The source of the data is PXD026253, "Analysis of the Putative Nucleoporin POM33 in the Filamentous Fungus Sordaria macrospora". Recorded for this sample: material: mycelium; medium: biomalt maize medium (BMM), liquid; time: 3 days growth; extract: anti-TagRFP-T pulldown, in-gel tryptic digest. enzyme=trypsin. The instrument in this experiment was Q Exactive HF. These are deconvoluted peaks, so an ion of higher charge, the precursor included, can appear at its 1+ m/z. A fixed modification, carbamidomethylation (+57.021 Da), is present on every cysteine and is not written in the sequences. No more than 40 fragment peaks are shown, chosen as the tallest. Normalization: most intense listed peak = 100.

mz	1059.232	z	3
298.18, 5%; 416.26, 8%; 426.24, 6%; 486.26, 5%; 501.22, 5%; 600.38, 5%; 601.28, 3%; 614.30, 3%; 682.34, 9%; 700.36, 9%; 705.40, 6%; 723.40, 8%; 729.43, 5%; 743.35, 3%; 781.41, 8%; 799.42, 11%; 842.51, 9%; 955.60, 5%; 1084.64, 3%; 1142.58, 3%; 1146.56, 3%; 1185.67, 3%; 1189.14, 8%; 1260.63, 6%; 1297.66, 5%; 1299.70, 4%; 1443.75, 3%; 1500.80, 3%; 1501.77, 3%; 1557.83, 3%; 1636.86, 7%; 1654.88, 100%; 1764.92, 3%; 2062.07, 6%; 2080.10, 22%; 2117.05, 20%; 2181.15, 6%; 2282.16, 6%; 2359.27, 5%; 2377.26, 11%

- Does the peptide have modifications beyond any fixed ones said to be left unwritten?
  The answer is yes: deamidation on N4.

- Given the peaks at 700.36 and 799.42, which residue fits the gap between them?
  Gap of 99.06 observed, consistent with residue mass 99.07 for valine (V).

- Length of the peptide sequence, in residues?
  It contains 32 residues.

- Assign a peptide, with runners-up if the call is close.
  DVVN[Deamidated]GTLVPVTPLSQPGGGSNTEILEAIGAIR - good, 85%

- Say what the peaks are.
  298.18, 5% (internal PVT); 416.26, 8% (y4); 426.24, 6% (internal PLSQ); 486.26, 5% (none); 501.22, 5% (none); 600.38, 5% (y6); 601.28, 3% (none); 614.30, 3% (none); 682.34, 9% (b7-H2O); 700.36, 9% (b7); 705.40, 6% (none); 723.40, 8% (none); 729.43, 5% (y7); 743.35, 3% (none); 781.41, 8% (b8-H2O); 799.42, 11% (b8); 842.51, 9% (y8); 955.60, 5% (y9); 1084.64, 3% (y10); 1142.58, 3% (none); 1146.56, 3% (none); 1185.67, 3% (y11); 1189.14, 8% (y24^2); 1260.63, 6% (none); 1297.66, 5% (none); 1299.70, 4% (none); 1443.75, 3% (none); 1500.80, 3% (y15); 1501.77, 3% (none); 1557.83, 3% (y16); 1636.86, 7% (y17-H2O); 1654.88, 100% (y17); 1764.92, 3% (y18-H2O); 2062.07, 6% (y21-H2O); 2080.10, 22% (y21); 2117.05, 20% (none); 2181.15, 6% (y22); 2282.16, 6% (none); 2359.27, 5% (y24-H2O); 2377.26, 11% (y24)